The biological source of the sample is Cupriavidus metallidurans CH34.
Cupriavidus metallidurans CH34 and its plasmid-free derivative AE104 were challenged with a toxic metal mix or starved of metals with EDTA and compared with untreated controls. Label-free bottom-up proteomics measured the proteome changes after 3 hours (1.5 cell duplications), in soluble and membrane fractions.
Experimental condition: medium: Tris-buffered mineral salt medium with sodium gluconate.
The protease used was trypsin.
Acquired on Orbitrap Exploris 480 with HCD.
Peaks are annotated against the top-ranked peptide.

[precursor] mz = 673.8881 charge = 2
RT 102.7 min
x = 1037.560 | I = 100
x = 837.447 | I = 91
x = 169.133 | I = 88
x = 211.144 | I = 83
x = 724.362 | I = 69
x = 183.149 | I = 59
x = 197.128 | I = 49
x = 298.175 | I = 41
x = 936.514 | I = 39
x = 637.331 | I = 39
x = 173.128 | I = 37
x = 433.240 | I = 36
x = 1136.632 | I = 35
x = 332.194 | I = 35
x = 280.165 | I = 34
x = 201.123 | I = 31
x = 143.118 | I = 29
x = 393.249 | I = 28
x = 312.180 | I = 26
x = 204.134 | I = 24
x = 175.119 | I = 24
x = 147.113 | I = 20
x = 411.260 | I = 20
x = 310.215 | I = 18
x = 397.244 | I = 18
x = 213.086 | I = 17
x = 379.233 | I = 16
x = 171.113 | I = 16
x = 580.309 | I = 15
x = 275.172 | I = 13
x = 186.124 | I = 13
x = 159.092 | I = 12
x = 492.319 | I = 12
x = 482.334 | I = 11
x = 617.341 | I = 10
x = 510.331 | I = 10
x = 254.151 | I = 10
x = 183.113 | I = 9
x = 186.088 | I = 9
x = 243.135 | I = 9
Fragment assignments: y1+ (147.113); int PV-CO (169.133); int VT-CO (173.128); int VT-H2O (183.113); a2+ (183.149); int GAG (186.088); y2-H2O+ (186.124); int PV (197.128); int VT (201.123); y2+ (204.134); b2+ (211.144); y3+ (275.172); int PVT-H2O (280.165); int PVT (298.175); b3+ (310.215); y4+ (332.194); b4-H2O+ (393.249); int PVTV (397.244); b4+ (411.260); y5+ (433.240); a5+ (482.334); b5-H2O+ (492.319); b5+ (510.331); y6+ (580.309); y13++ (617.341); y7+ (637.331); y8+ (724.362); y9+ (837.447); y10+ (936.514); y11+ (1037.560); y12+ (1136.632)
Plausible peptides:
- LPVTVLSGFTGAGK - 0.99
Mass error: +0.8 ppm
Explained intensity: 87%
Bond coverage: 13 of 13
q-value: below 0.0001
Protein match: Cobalamin (Vitamin B12) synthesis (cobW, Q1LS65)
Neutral mass: 1345.762 Da
Order taken from the database: none